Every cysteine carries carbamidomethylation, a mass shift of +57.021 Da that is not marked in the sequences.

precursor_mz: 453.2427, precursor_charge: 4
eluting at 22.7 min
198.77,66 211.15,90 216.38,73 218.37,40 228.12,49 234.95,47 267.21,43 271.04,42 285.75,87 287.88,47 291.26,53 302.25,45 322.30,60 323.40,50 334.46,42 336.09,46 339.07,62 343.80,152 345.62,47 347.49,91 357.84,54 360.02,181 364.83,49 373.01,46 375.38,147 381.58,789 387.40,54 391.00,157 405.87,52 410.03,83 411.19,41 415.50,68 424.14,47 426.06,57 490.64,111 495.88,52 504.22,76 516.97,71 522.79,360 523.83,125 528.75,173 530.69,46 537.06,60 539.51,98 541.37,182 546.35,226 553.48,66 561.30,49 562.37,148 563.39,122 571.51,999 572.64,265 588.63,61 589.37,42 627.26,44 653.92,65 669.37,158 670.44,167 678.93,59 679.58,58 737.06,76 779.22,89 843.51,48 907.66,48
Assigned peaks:
mz,ion
391.00,y3+ +SER
504.22,y4+ +L
779.22,y6+ +QM[+15.9949]
522.79,y8++ +HK
571.51,y9++ +P
381.58,y9+++
678.93,y11++ +SK
228.12,b2+ +AR
541.37,b5+ +PES
669.37,b6+ +K
653.92,b11++
562.37,y9-H2O++
211.15,b2-NH3+
What it could be:
  ARPESKPHKQM[+15.9949]LSER (0.99)
Monoisotopic mass: 1808.9316 Da | Precursor mass error: +5.6 ppm | Explained intensity: 45% | Bond coverage: 8 of 14 | Source protein: Atypical kinase COQ8A, mitochondrial (Coq8a, Q60936) | Organism: Mus musculus | Observed mass: 1808.942 Da

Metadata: Origin (species): Mus musculus. Sample details: material: heart ventricle lysate. enzyme=trypsin. How were the spectra acquired? On LTQ Orbitrap Discovery, using CID. Fragment m/z values are accurate only to about 0.5.